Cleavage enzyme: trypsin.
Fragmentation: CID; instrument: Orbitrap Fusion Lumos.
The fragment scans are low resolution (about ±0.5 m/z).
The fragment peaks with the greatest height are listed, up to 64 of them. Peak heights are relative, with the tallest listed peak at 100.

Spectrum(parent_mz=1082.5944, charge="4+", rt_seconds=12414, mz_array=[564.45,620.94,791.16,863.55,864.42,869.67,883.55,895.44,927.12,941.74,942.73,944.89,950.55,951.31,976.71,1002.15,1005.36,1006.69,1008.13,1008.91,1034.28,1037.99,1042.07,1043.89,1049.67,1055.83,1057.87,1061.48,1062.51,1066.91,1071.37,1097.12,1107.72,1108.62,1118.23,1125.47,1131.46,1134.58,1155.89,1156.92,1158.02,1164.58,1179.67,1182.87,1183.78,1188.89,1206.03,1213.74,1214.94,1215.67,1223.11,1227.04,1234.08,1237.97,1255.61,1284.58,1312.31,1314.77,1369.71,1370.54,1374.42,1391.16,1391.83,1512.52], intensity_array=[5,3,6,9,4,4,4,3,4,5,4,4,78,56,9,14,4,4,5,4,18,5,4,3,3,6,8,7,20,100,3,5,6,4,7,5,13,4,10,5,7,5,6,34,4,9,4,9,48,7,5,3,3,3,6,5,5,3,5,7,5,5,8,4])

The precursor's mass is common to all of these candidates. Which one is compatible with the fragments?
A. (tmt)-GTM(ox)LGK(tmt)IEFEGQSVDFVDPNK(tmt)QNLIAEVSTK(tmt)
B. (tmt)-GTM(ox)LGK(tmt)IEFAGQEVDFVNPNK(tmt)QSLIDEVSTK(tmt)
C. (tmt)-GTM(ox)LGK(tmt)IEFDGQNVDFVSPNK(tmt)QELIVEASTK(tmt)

A

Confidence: high
Peak annotations:
- y3, 564.45
- y6, 863.55
- y7, 976.71
- y13^2, 950.55
- y15^2, 1057.87
- y16^2, 1131.46
- y17^2, 1188.89
- y21^2, 1374.42
- y23^2, 1512.52
- b6, 1062.51
- b15^2, 1034.28
- b16^2, 1107.72
- b18^2, 1214.94
- b25^3, 1155.89
- y6 iso1, 864.42